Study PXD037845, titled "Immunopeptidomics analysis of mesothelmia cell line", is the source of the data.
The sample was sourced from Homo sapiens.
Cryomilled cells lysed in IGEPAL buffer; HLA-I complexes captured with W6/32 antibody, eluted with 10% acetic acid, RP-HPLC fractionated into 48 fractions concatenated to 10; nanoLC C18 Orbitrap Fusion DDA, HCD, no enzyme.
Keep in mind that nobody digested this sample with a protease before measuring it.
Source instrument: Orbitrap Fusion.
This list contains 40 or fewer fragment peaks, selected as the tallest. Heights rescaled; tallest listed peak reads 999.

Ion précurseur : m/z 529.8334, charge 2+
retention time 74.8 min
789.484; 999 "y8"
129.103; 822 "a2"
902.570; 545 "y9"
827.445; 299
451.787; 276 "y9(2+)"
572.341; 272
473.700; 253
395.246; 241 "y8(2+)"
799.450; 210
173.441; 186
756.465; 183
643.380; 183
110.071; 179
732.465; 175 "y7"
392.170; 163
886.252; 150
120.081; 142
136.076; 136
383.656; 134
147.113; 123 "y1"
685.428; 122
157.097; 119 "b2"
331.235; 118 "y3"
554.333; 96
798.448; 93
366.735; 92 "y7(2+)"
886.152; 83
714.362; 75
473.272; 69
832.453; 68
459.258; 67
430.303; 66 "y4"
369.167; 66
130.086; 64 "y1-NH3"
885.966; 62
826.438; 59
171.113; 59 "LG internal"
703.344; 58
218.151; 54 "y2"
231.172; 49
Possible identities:
#1 GVLGSSKVLAK (prob. 99%)
Modified residues: none
Elemental formula: C47H87N13O14
Matched intensity: 52%
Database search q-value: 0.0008
From protein: 1-acyl-sn-glycerol-3-phosphate acyltransferase gamma (AGPAT3, Q9NRZ7)
Location: 113-123
Species: Homo sapiens
Neutral mass: 1057.652 Da
Residues whose order the peaks leave open: G1-V2, S5-K7